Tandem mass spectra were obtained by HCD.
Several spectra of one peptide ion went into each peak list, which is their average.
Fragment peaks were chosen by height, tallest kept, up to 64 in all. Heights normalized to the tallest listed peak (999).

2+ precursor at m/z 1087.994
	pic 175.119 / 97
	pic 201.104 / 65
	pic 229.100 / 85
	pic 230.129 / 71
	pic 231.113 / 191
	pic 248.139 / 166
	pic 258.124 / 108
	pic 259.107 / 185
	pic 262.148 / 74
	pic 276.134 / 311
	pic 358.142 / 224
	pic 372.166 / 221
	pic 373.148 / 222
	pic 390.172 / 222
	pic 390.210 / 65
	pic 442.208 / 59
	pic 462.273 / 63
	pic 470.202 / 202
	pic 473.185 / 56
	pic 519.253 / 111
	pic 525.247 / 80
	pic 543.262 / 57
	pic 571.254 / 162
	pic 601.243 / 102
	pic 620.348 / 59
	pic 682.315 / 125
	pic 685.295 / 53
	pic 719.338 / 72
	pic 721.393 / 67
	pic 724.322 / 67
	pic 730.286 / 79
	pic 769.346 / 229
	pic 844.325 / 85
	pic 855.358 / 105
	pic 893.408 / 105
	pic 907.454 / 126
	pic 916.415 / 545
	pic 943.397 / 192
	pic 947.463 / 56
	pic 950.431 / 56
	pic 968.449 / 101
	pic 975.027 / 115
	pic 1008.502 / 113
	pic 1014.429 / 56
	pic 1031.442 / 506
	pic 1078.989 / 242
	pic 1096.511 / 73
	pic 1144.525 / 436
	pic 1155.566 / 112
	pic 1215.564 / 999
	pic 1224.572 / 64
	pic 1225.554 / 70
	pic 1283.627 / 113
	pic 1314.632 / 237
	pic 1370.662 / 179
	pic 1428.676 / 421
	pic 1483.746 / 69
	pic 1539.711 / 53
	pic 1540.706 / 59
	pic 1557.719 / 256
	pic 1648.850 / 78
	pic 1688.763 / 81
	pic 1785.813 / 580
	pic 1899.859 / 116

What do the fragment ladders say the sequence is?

The neutral mass of the precursor (m/z 1087.994, 2+) is 2173.973 Da.

y ladder (C-terminus first), start = water + proton (19.018):
y1 175.119: +156.101 = R
y2 262.148: +87.029 = S
y3 390.210: +128.062 = Q
y4 519.253: +129.043 = E
y5 682.315: +163.062 = Y
y6 769.346: +87.031 = S
y7 916.415: +147.069 = F
y? 1215.564: +299.149 = a mass that would fit L/I + W
y? 1314.632: +99.068 = V
y? 1428.676: +114.044 = N
y? 1557.719: +129.043 = E
y? 1688.763: +131.044 = M
y? 1899.859: +211.096 = a mass that would fit N + P
Remainder from the last y ion to MH+: 275.12 = a mass that would fit F + Q, or K + M(+15.99)

Sequence with mass gaps: [275.12][211.096]MENV[299.149]FSYEQSR.

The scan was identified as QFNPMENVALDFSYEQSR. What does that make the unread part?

275.12 Da is QF, whose residues add up to 275.127.
211.096 Da is NP, whose residues add up to 211.096.
299.149 Da is ALD, whose residues add up to 299.148.
Total: 2173.974 Da calculated, 2173.973 Da from the precursor.

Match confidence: 0.99
Peak annotations:
y1	175.12
int PM-CO	201.10
int PM	229.10
a2	248.14
b2-H2O	258.12
b2-NH3	259.11
y2	262.15
b2	276.13
int PME	358.14
b3-H2O	372.17
b3-NH3	373.15
y3	390.21
b4-NH3	470.20
y4	519.25
int PMENV	571.25
b5-NH3	601.24
y5	682.32
b6-NH3	730.29
y6	769.35
b7-NH3	844.33
y15^2+	893.41
y7	916.42
b8-NH3	943.40
y16^2+	950.43
b9-NH3	1014.43
precursor-H2O^2+	1078.99
y10	1215.56
y11	1314.63
y12	1428.68
y13-H2O	1539.71
y13-H2O iso1	1540.71
y13	1557.72
y14	1688.76
y16	1899.86